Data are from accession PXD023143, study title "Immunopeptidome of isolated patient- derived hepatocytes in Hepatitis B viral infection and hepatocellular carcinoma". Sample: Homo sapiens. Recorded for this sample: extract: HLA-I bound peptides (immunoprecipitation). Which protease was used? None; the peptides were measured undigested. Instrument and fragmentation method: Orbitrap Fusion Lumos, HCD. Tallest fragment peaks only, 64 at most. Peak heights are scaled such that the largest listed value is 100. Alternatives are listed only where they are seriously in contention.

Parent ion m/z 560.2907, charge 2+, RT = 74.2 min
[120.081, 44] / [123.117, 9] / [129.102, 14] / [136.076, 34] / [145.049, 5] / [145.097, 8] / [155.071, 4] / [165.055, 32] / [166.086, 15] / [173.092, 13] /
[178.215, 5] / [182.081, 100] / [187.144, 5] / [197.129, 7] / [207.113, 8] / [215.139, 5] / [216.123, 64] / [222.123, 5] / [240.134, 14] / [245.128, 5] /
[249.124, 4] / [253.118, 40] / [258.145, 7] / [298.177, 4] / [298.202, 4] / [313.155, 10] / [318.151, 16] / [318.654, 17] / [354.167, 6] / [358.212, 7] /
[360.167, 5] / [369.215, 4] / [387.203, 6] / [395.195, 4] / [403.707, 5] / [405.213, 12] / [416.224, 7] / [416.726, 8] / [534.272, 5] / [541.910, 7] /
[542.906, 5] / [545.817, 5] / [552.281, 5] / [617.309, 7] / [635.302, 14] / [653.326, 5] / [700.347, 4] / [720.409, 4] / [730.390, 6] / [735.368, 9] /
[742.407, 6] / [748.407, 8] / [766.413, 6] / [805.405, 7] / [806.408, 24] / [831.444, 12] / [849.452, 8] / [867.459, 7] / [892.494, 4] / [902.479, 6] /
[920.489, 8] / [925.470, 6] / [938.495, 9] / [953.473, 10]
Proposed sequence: EKFFTLTAY (confidence 99%)
Modifications: none
Molecular formula: C55H78N10O15
Error: +1.8 ppm
Matched intensity: 50%
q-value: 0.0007
Precursor neutral mass: 1118.567 Da
Residues whose order the peaks leave open: E1-K2
Assignments:
* 182.081 = y1
* 120.081 = immonium F
* 253.118 = y2
* 136.076 = immonium Y
* 318.654 = b5-NH3^2+
* 240.134 = b2-H2O
* 173.092 = internal TA
* 405.213 = b3
* 938.495 = b8
* 145.097 = internal TA-CO
* 748.407 = b6-H2O
* 920.489 = b8-H2O
* 849.452 = b7-H2O
* 258.145 = b2
* 867.459 = b7
* 197.129 = internal TL-H2O
* 766.413 = b6
* 387.203 = b3-H2O
* 354.167 = y3
* 552.281 = b4
* 534.272 = b4-H2O
* 653.326 = b5
* 215.139 = internal TL
* 187.144 = internal TL-CO
* 249.124 = internal FT